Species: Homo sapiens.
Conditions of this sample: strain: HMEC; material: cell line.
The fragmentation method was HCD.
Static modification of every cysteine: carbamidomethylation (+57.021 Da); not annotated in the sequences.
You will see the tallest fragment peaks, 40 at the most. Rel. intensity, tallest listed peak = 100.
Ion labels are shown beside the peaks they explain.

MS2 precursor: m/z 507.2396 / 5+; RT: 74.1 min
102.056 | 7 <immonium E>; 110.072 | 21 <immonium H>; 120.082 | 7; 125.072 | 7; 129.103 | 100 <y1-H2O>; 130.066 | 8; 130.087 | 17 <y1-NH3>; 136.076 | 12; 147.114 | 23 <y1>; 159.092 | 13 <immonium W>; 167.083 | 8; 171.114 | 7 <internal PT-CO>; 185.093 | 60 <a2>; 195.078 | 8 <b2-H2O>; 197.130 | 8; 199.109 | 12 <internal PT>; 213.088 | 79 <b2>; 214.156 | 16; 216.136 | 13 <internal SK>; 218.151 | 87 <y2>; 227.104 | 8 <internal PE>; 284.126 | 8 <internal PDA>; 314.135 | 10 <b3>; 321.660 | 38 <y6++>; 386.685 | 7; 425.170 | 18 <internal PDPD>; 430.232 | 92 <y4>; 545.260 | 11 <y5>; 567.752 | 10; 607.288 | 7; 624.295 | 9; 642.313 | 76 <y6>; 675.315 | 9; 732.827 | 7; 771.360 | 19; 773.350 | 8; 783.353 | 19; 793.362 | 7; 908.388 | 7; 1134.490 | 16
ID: DPTDSKPEDWDKPEHIPDPDAK 90%
Modifications: none; Intensity explained: 79%; Bond coverage: 7 of 21; Protein: Calreticulin (CALR, P27797); Residues: 227-248; Taxon: Homo sapiens; Order taken from the database: D1-P2, D4-I16, P19-D20